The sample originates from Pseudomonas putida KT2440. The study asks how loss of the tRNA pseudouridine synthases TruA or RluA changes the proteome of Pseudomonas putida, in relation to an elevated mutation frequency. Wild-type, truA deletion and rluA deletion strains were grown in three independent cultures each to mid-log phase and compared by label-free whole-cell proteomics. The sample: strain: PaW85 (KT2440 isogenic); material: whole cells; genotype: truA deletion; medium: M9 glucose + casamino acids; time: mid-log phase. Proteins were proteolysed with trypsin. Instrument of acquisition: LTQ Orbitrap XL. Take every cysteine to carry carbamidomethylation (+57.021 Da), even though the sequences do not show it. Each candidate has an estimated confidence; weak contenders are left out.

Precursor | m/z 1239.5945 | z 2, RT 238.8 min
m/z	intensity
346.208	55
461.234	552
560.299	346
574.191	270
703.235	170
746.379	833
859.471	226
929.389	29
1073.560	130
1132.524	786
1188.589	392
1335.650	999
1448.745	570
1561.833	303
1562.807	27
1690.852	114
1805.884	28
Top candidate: LTPSNCDELLFDDVIWVDQAK - 0.99
Modified residues: only the fixed ones
Molecular formula: C110H168N26O37S
Matched intensity: 99%
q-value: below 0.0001
Protein's organism: Pseudomonas putida
Order not fixed by the main ion series: L1-T2, P3-C6, D13-V14, Q19-K21
Fragment assignments: 346.21 = y3 | 461.23 = y4 | 560.30 = y5 | 746.38 = y6 | 859.47 = y7 | 1073.56 = y9 | 1188.59 = y10 | 1335.65 = y11 | 1448.75 = y12 | 1561.83 = y13 | 1690.85 = y14 | 1805.88 = y15 | 1132.52 = y19++ | 574.19 = int PSNCD | 703.24 = int PSNCDE